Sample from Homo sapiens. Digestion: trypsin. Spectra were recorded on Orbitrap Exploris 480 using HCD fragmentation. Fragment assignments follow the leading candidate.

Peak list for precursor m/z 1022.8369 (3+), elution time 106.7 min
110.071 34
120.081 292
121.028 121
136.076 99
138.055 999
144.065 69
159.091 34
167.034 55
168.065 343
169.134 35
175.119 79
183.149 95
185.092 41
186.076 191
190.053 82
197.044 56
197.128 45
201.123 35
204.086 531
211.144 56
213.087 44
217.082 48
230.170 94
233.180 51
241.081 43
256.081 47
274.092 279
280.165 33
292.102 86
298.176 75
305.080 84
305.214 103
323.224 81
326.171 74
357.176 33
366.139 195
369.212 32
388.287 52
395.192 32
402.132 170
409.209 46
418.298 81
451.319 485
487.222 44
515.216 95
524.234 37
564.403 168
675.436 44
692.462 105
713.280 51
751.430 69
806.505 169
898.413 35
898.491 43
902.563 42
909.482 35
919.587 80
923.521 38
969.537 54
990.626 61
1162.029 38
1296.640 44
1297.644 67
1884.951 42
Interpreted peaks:
190.053  b1
241.081  b2-CH4SO
280.165  int. PLS-H2O
298.176  int. PLS
305.080  b2
305.214  intact tag
326.171  int. DPL
357.176  int. LQD
402.132  b3
451.319  y1
487.222  a4
515.216  b4
564.403  y2
675.436  y3-NH3
692.462  y3
713.280  b6-H2O
806.505  y4
902.563  y5-NH3
919.587  y5
990.626  y6
Proposed peptide: [Acetyl]-M[Oxidation]DPLSELQDDLTLDDTSEALNQLK[TMTpro]
Match probability: 90%
Modified residues: acetylation on the N-terminus, oxidation on M1 and a TMTpro tag on K24; Chemical formula: C123[13C]7H213N29[15N]2O51S; Theoretical neutral mass: 3065.4923 Da; Cleavages seen: 10 of 23; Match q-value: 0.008; Protein: Rho GTPase-activating protein 1 (ARHGAP1, Q07960); Taxon: Homo sapiens; Neutral mass: 3065.489 Da; Residues the ladder does not order: S5-E18